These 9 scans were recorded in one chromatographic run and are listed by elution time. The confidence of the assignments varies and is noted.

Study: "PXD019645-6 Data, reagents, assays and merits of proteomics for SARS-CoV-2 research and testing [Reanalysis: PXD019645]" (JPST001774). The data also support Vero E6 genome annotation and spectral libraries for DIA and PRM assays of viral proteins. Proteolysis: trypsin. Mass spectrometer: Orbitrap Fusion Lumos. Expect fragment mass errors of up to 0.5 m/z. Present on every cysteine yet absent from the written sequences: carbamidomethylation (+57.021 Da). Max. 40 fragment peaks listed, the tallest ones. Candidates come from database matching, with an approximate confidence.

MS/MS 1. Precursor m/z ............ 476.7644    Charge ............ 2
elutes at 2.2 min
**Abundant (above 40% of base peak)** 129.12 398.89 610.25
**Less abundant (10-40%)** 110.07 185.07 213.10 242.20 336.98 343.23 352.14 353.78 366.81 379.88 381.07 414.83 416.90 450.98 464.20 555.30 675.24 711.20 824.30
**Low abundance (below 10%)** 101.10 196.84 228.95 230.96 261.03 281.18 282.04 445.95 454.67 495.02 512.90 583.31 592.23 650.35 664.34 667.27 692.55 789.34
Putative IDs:
  KLTPDHNK - 99%
Explained peaks:
261.03	y_2
610.25	y_5
711.20	y_6
824.30	y_7
242.20	b_2
343.23	b_3
555.30	b_5
129.12	y_1-H2O
592.23	y_5-H2O
675.24	b_6-NH3
789.34	b_7-NH3
101.10	a_1
664.34	a_6
110.07	H immonium

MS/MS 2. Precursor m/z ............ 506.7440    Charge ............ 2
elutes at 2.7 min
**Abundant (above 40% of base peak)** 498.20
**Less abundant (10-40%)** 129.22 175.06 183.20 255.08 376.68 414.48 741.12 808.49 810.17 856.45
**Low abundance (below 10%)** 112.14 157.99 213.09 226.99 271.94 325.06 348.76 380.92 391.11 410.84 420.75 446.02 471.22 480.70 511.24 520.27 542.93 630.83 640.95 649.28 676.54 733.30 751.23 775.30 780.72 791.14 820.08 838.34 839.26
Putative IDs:
  RDFTSSGSR - 99%
Explained peaks:
175.06	y_1
741.12	y_7
856.45	y_8
271.94	b_2
520.27	b_4
751.23	b_7
157.99	y_1-NH3
839.26	y_8-NH3
255.08	b_2-NH3
733.30	b_7-H2O
129.22	a_1
391.11	a_3

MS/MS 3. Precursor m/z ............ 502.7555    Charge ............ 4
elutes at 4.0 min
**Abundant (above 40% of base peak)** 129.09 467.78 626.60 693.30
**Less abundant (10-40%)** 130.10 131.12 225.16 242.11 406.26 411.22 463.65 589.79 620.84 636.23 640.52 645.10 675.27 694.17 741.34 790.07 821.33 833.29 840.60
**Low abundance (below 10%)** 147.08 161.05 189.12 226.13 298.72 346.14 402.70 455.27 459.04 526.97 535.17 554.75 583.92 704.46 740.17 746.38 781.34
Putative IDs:
  LQSTGNKTEDIKGTECVK - 50%
  LQSTGNKTEDLKGTECVK - 50%
These differ only by I and L, which have the same mass.
Explained peaks for the first candidate:
147.08	y_1
406.26	y_3
535.17	y_4
636.23	y_5
693.30	y_6
821.33	y_7
411.22	y_7^2+
467.78	y_8^2+
589.79	y_10^2+
640.52	y_11^2+
704.46	y_12^2+
790.07	y_14^2+
526.97	y_14^3+
840.60	y_15^2+
242.11	b_2
129.09	y_1-H2O
675.27	y_6-H2O
225.16	b_2-NH3
694.17	y_6 M+1

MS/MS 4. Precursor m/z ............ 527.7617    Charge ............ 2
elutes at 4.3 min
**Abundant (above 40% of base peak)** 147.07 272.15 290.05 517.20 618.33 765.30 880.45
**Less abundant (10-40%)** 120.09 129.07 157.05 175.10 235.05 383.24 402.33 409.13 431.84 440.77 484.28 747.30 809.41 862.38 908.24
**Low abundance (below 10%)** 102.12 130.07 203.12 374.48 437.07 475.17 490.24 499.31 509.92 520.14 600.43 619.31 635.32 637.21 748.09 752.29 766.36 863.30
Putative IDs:
  SSDFTDRVK - 99%
Explained peaks:
402.33	y_3
517.20	y_4
618.33	y_5
765.30	y_6
383.24	y_6^2+
880.45	y_7
440.77	y_7^2+
484.28	y_8^2+
175.10	b_2
290.05	b_3
437.07	b_4
809.41	b_7
908.24	b_8
129.07	y_1-H2O
499.31	y_4-H2O
600.43	y_5-H2O
747.30	y_6-H2O
862.38	y_7-H2O
431.84	y_7-H2O^2+
475.17	y_8-H2O^2+
157.05	b_2-H2O
272.15	b_3-H2O
520.14	b_5-H2O
635.32	b_6-H2O
409.13	a_4
147.07	y_1 or a_2
120.09	F immonium
619.31	y_5 M+1
766.36	y_6 M+1

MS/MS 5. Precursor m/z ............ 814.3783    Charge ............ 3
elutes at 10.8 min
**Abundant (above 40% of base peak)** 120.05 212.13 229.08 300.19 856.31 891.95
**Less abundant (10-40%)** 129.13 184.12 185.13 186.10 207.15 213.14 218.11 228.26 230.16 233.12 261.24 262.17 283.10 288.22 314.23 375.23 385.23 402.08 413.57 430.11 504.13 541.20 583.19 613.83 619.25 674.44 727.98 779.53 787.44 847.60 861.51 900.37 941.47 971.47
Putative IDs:
  NNAFIVASFENEDENKDEISR - 99%
Explained peaks:
262.17	y_2
375.23	y_3
619.25	y_5
861.51	y_7
856.31	y_14^2+
891.95	y_15^2+
941.47	y_16^2+
229.08	b_2
300.19	b_3
212.13	b_2-NH3
283.10	b_3-NH3
430.11	b_4-NH3
120.05	F immonium

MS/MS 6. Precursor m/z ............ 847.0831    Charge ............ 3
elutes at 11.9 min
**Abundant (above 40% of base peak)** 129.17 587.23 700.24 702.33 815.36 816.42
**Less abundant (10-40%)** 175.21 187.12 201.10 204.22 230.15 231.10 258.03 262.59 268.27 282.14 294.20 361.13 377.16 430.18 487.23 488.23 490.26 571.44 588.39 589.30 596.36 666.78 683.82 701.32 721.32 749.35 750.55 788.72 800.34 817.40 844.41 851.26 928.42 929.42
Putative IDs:
  TKFICVTPTTCSNTIDLPMSPR - 90%
Explained peaks:
175.21	y_1
587.23	y_5
294.20	y_5^2+
700.24	y_6
815.36	y_7
928.42	y_8
230.15	b_2
377.16	b_3
749.35	b_6
721.32	a_6
490.26	b_4 or y_4
588.39	y_5 M+1
701.32	y_6 M+1
816.42	y_7 M+1

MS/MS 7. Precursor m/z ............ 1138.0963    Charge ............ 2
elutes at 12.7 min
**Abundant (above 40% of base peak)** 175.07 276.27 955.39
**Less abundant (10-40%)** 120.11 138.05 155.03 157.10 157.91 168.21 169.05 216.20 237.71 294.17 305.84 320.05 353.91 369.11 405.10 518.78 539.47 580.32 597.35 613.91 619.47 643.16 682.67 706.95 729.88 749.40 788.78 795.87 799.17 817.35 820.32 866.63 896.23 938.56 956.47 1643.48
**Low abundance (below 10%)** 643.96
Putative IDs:
  RPVGGFLLDGFQGNPTTLETR - 99%
Explained peaks:
175.07	y_1
276.27	y_2
405.10	y_3
619.47	y_5
817.35	y_7
955.39	b_9
580.32	b_11^2+
729.88	b_14^2+
157.10	y_1-H2O
597.35	b_6-NH3
938.56	b_9-NH3
120.11	F immonium
956.47	b_9 M+1

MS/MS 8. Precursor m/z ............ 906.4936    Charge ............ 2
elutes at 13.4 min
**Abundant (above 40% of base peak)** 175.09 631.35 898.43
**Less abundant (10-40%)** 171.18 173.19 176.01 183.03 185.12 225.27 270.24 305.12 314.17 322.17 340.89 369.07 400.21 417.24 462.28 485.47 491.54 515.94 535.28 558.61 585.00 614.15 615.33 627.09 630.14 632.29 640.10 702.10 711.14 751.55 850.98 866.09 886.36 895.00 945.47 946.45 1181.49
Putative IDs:
  RLFVDGQEIAVVYFR - 99%
Explained peaks:
175.09	y_1
322.17	y_2
1181.49	y_10
270.24	b_2
417.24	b_3
631.35	b_5
945.47	b_8
615.33	b_11^2+
305.12	y_2-NH3
400.21	b_3-NH3
898.43	parent-NH3^2+
632.29	b_5 M+1
946.45	b_8 M+1

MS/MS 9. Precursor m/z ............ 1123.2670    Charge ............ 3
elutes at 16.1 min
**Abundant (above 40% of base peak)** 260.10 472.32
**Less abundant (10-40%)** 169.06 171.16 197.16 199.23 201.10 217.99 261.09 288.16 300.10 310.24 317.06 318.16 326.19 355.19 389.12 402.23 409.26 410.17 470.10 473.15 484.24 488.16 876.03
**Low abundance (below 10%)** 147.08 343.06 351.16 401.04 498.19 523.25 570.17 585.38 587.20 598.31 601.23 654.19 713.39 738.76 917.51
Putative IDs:
  VVTSEALCGVPVLVLANKQDVETCLSIPDIK - 90%
Explained peaks:
147.08	y_1
260.10	y_2
472.32	y_4
585.38	y_5
199.23	b_2
300.10	b_3
587.20	b_6
917.51	b_9
498.19	b_5-H2O
570.17	b_6-NH3
171.16	a_2
473.15	y_4 M+1